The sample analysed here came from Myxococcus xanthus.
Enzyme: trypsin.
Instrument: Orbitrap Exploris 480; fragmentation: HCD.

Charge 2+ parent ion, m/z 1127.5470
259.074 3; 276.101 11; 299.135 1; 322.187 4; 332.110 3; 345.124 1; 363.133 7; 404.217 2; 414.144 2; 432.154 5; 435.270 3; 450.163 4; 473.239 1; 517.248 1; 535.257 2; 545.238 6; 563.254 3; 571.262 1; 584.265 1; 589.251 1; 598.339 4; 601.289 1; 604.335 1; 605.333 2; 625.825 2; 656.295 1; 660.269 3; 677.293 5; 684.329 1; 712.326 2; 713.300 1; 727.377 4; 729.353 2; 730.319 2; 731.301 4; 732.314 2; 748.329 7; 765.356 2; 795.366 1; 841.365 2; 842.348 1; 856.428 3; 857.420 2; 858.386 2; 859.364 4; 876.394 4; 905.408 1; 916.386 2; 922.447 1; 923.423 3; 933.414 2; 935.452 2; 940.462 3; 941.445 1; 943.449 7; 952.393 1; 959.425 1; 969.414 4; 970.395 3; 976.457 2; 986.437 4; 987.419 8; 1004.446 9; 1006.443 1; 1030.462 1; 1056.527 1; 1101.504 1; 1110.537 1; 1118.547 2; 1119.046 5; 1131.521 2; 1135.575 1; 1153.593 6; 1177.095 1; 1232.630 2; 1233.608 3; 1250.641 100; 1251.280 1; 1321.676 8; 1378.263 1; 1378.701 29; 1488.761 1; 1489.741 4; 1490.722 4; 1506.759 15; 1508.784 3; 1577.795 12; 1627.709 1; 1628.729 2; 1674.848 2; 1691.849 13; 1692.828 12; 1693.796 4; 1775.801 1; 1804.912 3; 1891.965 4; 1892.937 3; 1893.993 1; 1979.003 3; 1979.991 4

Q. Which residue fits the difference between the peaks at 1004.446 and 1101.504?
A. Between the peaks lies a gap of 97.058, matching proline (P), for which the residue mass is 97.053.

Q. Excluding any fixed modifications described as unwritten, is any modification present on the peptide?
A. Yes (oxidation on M1).

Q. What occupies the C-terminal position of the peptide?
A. Residue: arginine (R).

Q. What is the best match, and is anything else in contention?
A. M(+15.99)QSSLNAQGAPPLSEEYLFR - 0.99

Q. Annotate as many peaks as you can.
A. b2-NH3 259.074, b2 276.101, b3-CH4SO 299.135, y2 322.187, b3-H2O 345.124, b3 363.133, b4-H2O 432.154, y3 435.270, b4 450.163, a5 535.257, b5-H2O 545.238, b5 563.254, y4 598.339, y10++ 625.825, b6-NH3 660.269, b6 677.293, b7-CH4SO 684.329, y5 727.377, b7-H2O 730.319, b7-NH3 731.301, b7 748.329, y6 856.428, b8-H2O 858.386, b8-NH3 859.364, b8 876.394, b9-NH3 916.386, b9 933.414, y7 943.449, a10 976.457, b10-H2O 986.437, b10-NH3 987.419, b10 1004.446, y8 1056.527, b11 1101.504, parent-H2O++ 1118.547, parent-NH3++ 1119.046, y9-H2O 1135.575, y9 1153.593, y10-H2O 1232.630, y10-NH3 1233.608, y10 1250.641, y11 1321.676, y12 1378.701, y13-H2O 1488.761, y13-NH3 1489.741, y13 1506.759, y14 1577.795, y15 1691.849, y16 1804.912, y17 1891.965, y18 1979.003, y18 iso1 1979.991

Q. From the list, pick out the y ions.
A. y2, y3, y4, y5, y6, y7, y8, y9, y10, y11, y12, y13, y14, y15, y16, y17 and y18.

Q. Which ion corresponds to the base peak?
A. The peak at m/z 1250.641 comes from y10, that is, the last 10 residues (PPLSEEYLFR), charge 1+.

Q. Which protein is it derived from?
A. Aldo/keto reductase (HNV28_03950, A0A7Y4IEB8), residues 236 to 255; number of other genes with the same peptide: 1.

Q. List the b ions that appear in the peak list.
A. b2, b3, b4, b5, b6, b7, b8, b9, b10 and b11.